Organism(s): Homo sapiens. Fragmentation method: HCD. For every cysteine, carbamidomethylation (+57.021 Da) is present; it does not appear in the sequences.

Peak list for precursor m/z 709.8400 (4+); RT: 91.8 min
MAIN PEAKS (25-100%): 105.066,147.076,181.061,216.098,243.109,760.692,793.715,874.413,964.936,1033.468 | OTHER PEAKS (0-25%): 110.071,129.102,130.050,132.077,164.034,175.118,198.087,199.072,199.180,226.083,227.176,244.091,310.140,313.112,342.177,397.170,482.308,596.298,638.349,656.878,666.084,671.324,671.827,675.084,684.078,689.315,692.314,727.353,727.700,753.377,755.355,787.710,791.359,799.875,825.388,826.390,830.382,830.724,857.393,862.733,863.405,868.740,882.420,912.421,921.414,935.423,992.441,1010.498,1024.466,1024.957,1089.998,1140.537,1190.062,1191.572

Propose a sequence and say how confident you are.
- SQNQVTIHSQDQEHGHKEN[+0.9840]KISYQ (confident, 99%)

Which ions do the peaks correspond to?
  110.071 imm(H)
  130.050 y1-NH3
  147.076 y1
  198.087 b2-H2O
  199.072 b2-NH3
  216.098 b2
  243.109 internal QN
  244.091 internal QD
  310.140 y2
  313.112 b3-NH3
  342.177 internal NQV
  397.170 y3
  638.349 y5
  671.324 y11^2+
  671.827 y11^2+ M+1
  689.315 y17^3+
  753.377 y6
  760.692 y19^3+
  791.359 y13-NH3^2+
  793.715 y20^3+
  799.875 y13^2+
  857.393 y14^2+
  874.413 y22^3+
  882.420 y7
  912.421 y15-H2O^2+
  921.414 y15^2+
  964.936 y16^2+
  1024.466 y17-H2O^2+
  1024.957 y17-NH3^2+
  1033.468 y17^2+
  1089.998 y18^2+
  1140.537 y19^2+
  1190.062 y20^2+

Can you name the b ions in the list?
b2.

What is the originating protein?
Semenogelin-2 (SEMG2, Q02383), residues 326 to 349.

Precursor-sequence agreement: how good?
Since the calculated m/z is 709.8366, the error works out to +4.8 ppm.